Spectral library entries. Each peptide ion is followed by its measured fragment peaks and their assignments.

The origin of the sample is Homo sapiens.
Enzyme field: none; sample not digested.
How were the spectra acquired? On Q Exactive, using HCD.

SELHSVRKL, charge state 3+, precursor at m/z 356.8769
• 74.061 → 19
• 80.055 → 35
• 84.045 → 29 [imm. E-18]
• 84.081 → 47 [imm. K-17]
• 86.097 → 285 [imm. L/I]
• 87.045 → 22
• 89.060 → 194
• 93.070 → 22
• 102.055 → 34 [imm. E]
• 102.068 → 53
• 104.071 → 33
• 110.072 → 107 [imm. H]
• 113.133 → 17
• 116.071 → 30
• 120.081 → 18
• 121.065 → 229
• 122.082 → 39
• 124.081 → 29
• 126.055 → 29
• 129.103 → 83
• 132.102 → 32 [y1]
• 133.086 → 184
• 134.081 → 36
• 136.076 → 27
• 139.076 → 22
• 147.080 → 20
• 154.050 → 44
• 165.091 → 200
• 166.061 → 16
• 171.077 → 41
• 177.112 → 32
• 189.087 → 137 [a2]
• 209.117 → 25
• 215.139 → 18
• 217.082 → 74 [b2]
• 223.155 → 19
• 226.119 → 40
• 227.128 → 1000
• 234.123 → 19
• 251.150 → 67
• 263.659 → 23
• 301.702 → 21 [y5^2]
• 315.134 → 18
• 319.174 → 34
• 321.863 → 20
• 338.866 → 19
• 339.200 → 19
• 350.869 → 53
• 361.227 → 46 [y6-18^2]
• 370.233 → 164 [y6^2]
• 389.252 → 29
• 409.257 → 17
• 417.772 → 24 [y7-18^2]
• 426.775 → 118 [y7^2]
• 428.696 → 21
• 469.265 → 20 [b8^2]
• 478.271 → 37
• 482.291 → 66 [y8-18^2]
• 484.215 → 47
• 491.297 → 42 [y8^2]
• 515.368 → 17 [y4]
• 543.288 → 29
• 579.400 → 26
• 602.399 → 143 [y5]
Certainty: 0.98

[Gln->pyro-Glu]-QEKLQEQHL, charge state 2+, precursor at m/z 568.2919
• 84.045 → 180 [a1]
• 84.081 → 370 [imm. K-17]
• 86.097 → 966 [imm. L/I]
• 87.056 → 99
• 89.060 → 243
• 101.071 → 120 [imm. Q]
• 102.055 → 239 [imm. E]
• 104.071 → 202
• 110.072 → 541 [imm. H]
• 120.081 → 459
• 122.081 → 236
• 129.102 → 1000
• 132.102 → 427 [y1]
• 133.086 → 236
• 136.076 → 254
• 147.102 → 117
• 166.053 → 240
• 173.092 → 162
• 189.087 → 345
• 201.087 → 159
• 201.123 → 136
• 207.124 → 474
• 217.082 → 379
• 229.119 → 104
• 231.170 → 164
• 235.120 → 131
• 240.134 → 101
• 249.123 → 397
• 253.086 → 120
• 269.161 → 234 [y2]
• 277.118 → 524
• 284.186 → 115
• 334.107 → 208
• 426.145 → 108
• 429.759 → 161
• 443.722 → 125
• 482.262 → 176 [b4]
• 485.282 → 139
• 488.747 → 183
• 495.276 → 127
• 502.743 → 188 [b8^2]
• 504.218 → 183
• 511.748 → 143
• 518.279 → 112
• 526.259 → 128 [y4]
• 540.222 → 264
• 550.298 → 101
• 559.292 → 128
• 559.789 → 228
• 630.392 → 169
• 637.296 → 164 [y5-17]
• 654.320 → 188 [y5]
• 690.294 → 309
• 705.373 → 151
• 759.434 → 254
• 767.402 → 175 [y6]
• 858.508 → 273
• 859.523 → 119
• 867.420 → 130 [b7]
• 885.422 → 130
• 886.433 → 241
• 904.444 → 136
• 918.419 → 105
• 919.360 → 101
Certainty: 0.99

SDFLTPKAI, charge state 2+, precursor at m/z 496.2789
• 70.066 → 570 [imm. P]
• 72.081 → 234
• 73.065 → 79
• 84.045 → 72
• 84.081 → 203 [imm. K-17]
• 86.097 → 1000 [imm. L/I]
• 89.060 → 88
• 101.071 → 61
• 104.071 → 57
• 110.071 → 136
• 120.081 → 640 [imm. F]
• 122.081 → 59
• 123.117 → 93
• 129.055 → 49
• 129.102 → 271
• 131.070 → 68
• 132.102 → 406 [y1]
• 133.086 → 54
• 135.080 → 70
• 136.076 → 150
• 147.102 → 170
• 157.061 → 78
• 159.076 → 54
• 166.086 → 58
• 175.071 → 88 [a2]
• 187.071 → 47
• 201.124 → 49
• 202.107 → 107
• 203.066 → 165 [b2]
• 215.139 → 76 [int(LT)]
• 226.155 → 164 [int(PK)]
• 228.135 → 48
• 229.118 → 51
• 233.129 → 147
• 233.166 → 83 [int(FL-28)]
• 253.093 → 74
• 261.124 → 92
• 261.160 → 54 [int(FL)]
• 264.614 → 55
• 265.118 → 72
• 284.195 → 47
• 295.165 → 63
• 300.131 → 47
• 327.201 → 51 [int(TPK)]
• 331.234 → 88 [y3]
• 350.134 → 176 [b3]
• 386.242 → 71 [y7-18^2]
• 390.581 → 93
• 390.916 → 67
• 392.217 → 93
• 396.257 → 65
• 398.240 → 52 [int(TPKA)]
• 428.287 → 290 [y4]
• 528.220 → 114
• 529.334 → 302 [y5]
• 571.262 → 54
• 599.257 → 524
• 607.357 → 60
• 624.414 → 47
• 632.270 → 56
• 642.418 → 85 [y6]
• 789.485 → 76 [y7]
• 807.472 → 62
• 859.365 → 50
Certainty: 0.99

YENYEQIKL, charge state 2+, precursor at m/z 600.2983
• 84.045 → 78 [imm. E-18]
• 84.081 → 219 [imm. K-17]
• 85.102 → 39
• 86.097 → 626 [imm. L/I]
• 87.045 → 94
• 89.060 → 473
• 101.071 → 68 [imm. Q]
• 102.055 → 88 [imm. E]
• 103.039 → 33
• 104.071 → 88
• 110.072 → 118
• 117.091 → 37
• 120.081 → 176
• 122.081 → 97
• 129.102 → 552
• 131.070 → 51
• 132.102 → 135 [y1]
• 133.086 → 482
• 136.076 → 1000 [imm. Y]
• 147.102 → 78
• 166.086 → 68
• 177.112 → 197
• 189.087 → 55
• 201.125 → 49
• 202.087 → 54
• 215.140 → 88
• 217.082 → 56
• 219.135 → 45
• 221.138 → 45
• 229.118 → 66
• 242.150 → 43 [int(QI)]
• 242.186 → 42 [y2-18]
• 243.134 → 92
• 250.119 → 38 [int(NY-28)]
• 257.247 → 71
• 258.108 → 35 [int(EQ)]
• 260.197 → 210 [y2]
• 265.118 → 536 [a2]
• 267.108 → 37
• 277.118 → 70
• 278.114 → 49 [int(NY)]
• 293.113 → 295 [b2]
• 301.274 → 44
• 373.282 → 50 [y3]
• 407.156 → 115 [b3]
• 415.255 → 40
• 421.171 → 46 [int(YEQ)]
• 501.340 → 46 [y4]
• 535.213 → 97 [int(NYEQ)]
• 567.776 → 41
• 577.826 → 36
• 583.443 → 62
• 604.338 → 33
• 630.383 → 85 [y5]
• 648.296 → 63
• 793.445 → 88 [y6]
• 843.397 → 35
• 890.468 → 44 [y7-17]
• 907.489 → 324 [y7]
• 913.535 → 37
• 932.490 → 36
• 956.483 → 87
• 1036.532 → 96 [y8]
• 1047.500 → 36
Certainty: 0.99

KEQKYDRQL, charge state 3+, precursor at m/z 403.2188
• 84.045 → 91 [imm. E-18]
• 84.081 → 1000 [imm. K-17]
• 86.097 → 884 [imm. L/I]
• 87.045 → 79
• 89.060 → 798
• 93.070 → 47
• 102.055 → 82 [imm. E]
• 104.071 → 119
• 110.072 → 63
• 120.081 → 51
• 121.065 → 844 [b2-17^2]
• 122.081 → 83
• 129.055 → 46
• 129.102 → 482
• 132.102 → 417 [y1]
• 133.086 → 765
• 134.081 → 62
• 136.076 → 213 [imm. Y]
• 147.080 → 87
• 157.013 → 53
• 159.077 → 48
• 165.091 → 706
• 177.112 → 202
• 185.080 → 74
• 209.117 → 262
• 240.134 → 119 [b2-18]
• 241.117 → 53 [b2-17]
• 272.158 → 70
• 273.159 → 124
• 316.674 → 91
• 343.855 → 50
• 349.529 → 44
• 354.174 → 42
• 359.849 → 215
• 365.524 → 86
• 382.539 → 60
• 386.751 → 50
• 391.868 → 82
• 393.719 → 58
• 396.553 → 53
• 396.885 → 54
• 397.544 → 652 [precursor-17^3]
• 416.261 → 103 [y3]
• 466.751 → 66 [y7-18^2]
• 467.246 → 111 [y7-17^2]
• 474.736 → 53
• 479.739 → 42
• 488.254 → 66
• 491.764 → 44
• 515.278 → 66
• 522.755 → 46
• 523.790 → 89
• 529.277 → 178
• 530.270 → 43
• 531.282 → 428 [y4]
• 531.773 → 149
• 537.787 → 205
• 539.274 → 56
• 540.277 → 137 [y8^2]
• 547.784 → 47
• 551.795 → 95
• 671.440 → 46
• 694.351 → 234 [y5]
• 822.444 → 61 [y6]
Certainty: 0.99